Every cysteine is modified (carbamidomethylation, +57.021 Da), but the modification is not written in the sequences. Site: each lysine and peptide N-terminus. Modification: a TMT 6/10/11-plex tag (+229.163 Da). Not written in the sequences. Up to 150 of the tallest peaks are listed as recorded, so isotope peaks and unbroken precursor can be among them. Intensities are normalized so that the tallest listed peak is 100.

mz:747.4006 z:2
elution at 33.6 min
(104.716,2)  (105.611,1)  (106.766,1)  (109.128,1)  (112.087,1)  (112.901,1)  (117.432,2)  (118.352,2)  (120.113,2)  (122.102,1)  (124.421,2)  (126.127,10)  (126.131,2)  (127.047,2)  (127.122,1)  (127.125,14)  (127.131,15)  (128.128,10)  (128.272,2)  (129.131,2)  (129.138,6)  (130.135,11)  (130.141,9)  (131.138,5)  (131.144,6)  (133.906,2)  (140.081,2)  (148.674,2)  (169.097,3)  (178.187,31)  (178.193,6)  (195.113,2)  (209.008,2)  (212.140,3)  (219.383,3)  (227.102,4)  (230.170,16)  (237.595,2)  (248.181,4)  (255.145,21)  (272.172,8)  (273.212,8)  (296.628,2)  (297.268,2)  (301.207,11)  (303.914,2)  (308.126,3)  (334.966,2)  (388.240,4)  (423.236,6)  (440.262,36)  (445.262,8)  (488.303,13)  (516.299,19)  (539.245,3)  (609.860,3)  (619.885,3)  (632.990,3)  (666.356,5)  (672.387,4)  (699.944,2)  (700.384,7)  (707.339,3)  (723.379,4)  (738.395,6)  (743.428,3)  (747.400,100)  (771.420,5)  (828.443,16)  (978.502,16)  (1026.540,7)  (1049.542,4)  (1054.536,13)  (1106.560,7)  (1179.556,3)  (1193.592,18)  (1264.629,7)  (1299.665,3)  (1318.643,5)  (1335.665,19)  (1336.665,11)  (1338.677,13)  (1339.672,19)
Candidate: ASGAPSAGPEPAPR - 99%
Cleavages seen: 9 of 13
Protein: Perilipin-1 (PLIN1, O60240)
Location: 435-448
Observed mass: 1492.787 Da
Matched peaks:
112.087 → Imm-R-17
126.127 → reporter
126.131 → reporter
127.122 → reporter
127.125 → reporter
127.131 → reporter
128.128 → reporter
129.131 → reporter
129.138 → reporter
130.135 → reporter
130.141 → reporter
131.138 → reporter
131.144 → reporter
169.097 → AP internal
227.102 → PE internal
230.170 → tag ion
255.145 → y2-17
272.172 → y2
273.212 → a1
301.207 → b1
388.240 → b2
423.236 → y4-17
440.262 → y4
445.262 → b3
488.303 → a4
516.299 → b4
539.245 → PSAGPE internal
666.356 → y6
672.387 → a6
700.384 → b6
723.379 → y7
738.395 → parent-18^2+
743.428 → a7
747.400 → parent^2+
771.420 → b7
828.443 → b8
978.502 → y10
1026.540 → a10
1049.542 → y11
1054.536 → b10
1106.560 → y12
1193.592 → y13

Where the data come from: The sample was prepared from Homo sapiens. Protease: trypsin. The peptide ions were fragmented by HCD; the mass spectrometer was Q Exactive.